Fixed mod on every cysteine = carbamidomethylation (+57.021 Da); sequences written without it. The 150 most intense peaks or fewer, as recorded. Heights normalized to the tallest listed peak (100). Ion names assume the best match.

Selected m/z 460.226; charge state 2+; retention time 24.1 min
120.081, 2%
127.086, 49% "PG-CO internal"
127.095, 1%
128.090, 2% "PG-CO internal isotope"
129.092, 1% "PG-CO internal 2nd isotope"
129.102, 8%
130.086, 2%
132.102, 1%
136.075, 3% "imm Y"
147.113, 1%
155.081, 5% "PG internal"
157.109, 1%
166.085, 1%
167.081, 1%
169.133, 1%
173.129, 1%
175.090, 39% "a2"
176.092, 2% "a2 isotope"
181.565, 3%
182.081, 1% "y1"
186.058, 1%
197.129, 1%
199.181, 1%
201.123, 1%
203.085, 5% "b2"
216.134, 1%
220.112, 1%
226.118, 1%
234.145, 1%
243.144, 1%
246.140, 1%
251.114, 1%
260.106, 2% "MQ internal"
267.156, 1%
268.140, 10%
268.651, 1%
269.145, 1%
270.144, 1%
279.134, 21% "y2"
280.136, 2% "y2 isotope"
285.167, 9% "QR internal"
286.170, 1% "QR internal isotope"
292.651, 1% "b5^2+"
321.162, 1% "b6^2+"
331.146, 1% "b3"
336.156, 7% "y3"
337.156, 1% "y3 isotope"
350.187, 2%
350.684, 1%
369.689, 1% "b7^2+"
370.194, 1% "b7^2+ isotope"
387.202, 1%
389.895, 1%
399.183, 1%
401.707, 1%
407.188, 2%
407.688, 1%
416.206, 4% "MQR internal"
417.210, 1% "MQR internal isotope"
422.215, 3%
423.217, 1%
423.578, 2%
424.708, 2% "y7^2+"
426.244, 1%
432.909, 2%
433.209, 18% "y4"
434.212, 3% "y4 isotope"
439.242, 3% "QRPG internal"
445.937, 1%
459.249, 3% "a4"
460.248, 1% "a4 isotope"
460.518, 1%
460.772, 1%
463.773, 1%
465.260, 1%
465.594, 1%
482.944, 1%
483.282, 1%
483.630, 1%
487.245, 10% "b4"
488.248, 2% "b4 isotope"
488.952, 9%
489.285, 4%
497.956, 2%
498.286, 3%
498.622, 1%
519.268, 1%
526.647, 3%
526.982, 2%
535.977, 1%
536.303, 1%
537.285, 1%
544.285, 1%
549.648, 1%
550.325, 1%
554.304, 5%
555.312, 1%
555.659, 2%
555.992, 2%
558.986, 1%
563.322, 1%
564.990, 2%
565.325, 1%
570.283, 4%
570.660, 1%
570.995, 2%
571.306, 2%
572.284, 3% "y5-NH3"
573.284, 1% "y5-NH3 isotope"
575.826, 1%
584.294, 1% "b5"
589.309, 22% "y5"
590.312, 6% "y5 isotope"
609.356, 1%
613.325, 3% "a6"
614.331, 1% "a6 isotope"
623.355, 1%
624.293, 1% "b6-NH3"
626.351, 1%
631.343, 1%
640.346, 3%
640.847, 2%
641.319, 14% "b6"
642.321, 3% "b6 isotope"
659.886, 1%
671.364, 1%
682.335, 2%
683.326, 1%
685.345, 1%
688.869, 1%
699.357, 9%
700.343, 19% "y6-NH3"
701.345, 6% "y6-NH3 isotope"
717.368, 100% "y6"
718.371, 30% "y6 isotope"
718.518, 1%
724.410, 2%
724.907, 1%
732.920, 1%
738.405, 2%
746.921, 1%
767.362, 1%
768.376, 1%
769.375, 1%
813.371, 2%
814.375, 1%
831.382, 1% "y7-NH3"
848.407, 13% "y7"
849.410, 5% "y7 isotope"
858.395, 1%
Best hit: AMQRPGPY 99%
Intensity explained: 73%
Precursor neutral mass: 918.437 Da
Termini: one end was not made by the enzyme
Residues the ladder does not order: none

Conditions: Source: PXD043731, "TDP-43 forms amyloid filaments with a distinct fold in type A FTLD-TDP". The specimen is from Homo sapiens. Protein digestion was performed with chymotrypsin. MS2 spectra: HCD, acquired on Orbitrap Eclipse.